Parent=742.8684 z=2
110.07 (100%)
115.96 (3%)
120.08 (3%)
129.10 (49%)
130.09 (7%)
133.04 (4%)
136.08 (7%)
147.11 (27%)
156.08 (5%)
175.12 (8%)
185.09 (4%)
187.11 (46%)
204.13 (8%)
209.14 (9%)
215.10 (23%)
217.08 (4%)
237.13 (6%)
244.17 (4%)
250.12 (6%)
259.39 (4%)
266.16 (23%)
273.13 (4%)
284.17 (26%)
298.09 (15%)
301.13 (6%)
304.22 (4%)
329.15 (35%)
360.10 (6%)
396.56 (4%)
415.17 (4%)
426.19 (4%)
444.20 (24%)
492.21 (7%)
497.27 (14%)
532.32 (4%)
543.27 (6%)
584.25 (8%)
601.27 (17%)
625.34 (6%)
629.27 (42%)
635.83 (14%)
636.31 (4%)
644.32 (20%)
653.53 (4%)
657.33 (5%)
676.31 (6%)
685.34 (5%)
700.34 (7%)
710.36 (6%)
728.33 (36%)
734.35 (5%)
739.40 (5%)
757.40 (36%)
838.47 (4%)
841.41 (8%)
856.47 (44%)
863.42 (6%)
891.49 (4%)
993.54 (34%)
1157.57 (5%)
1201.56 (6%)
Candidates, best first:
* DVNYHVITVC[Carbamidomethyl]HK | high
Chemical formula: C65H101N19O19S; Intensity explained: 86%; Cleavages seen: 11 of 11; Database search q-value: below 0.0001; Protein's organism: Mytilus edulis; Precursor neutral mass: 1483.722 Da; Residues the ladder does not order: none
Fragment matches: immonium H = 110.07, y1-H2O = 129.10, y1-NH3 = 130.09, immonium C(cam) = 133.04, immonium Y = 136.08, y1 = 147.11, a2 = 187.11, internal HV-CO = 209.14, b2 = 215.10, internal HV = 237.13, y2-H2O = 266.16, internal YH-CO = 273.13, y2 = 284.17, internal C[Carbamidomethyl]H = 298.09, internal YH = 301.13, b3 = 329.15, internal NYH = 415.17, y3-H2O = 426.19, y3 = 444.20, b4 = 492.21, y8++ = 497.27, y4 = 543.27, a5 = 601.27, b5 = 629.27, y10++ = 635.83, y5 = 644.32, y11++ = 685.34, a6 = 700.34, b6 = 728.33, precursor-NH3++ = 734.35, y6-H2O = 739.40, y6 = 757.40, y7-H2O = 838.47, b7 = 841.41, y7 = 856.47, y8 = 993.54, b10 = 1201.56

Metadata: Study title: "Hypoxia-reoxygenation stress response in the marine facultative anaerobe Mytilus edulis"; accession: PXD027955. Organism: Mytilus edulis. Sample conditions: material: digestive gland mitochondria; extract: phosphoprotein enrichment; treatment: hypoxia-reoxygenation (10 min anoxia, 15 min reoxygenation). The peptides result from digestion with trypsin. The mass spectrometer used for acquisition was Q Exactive.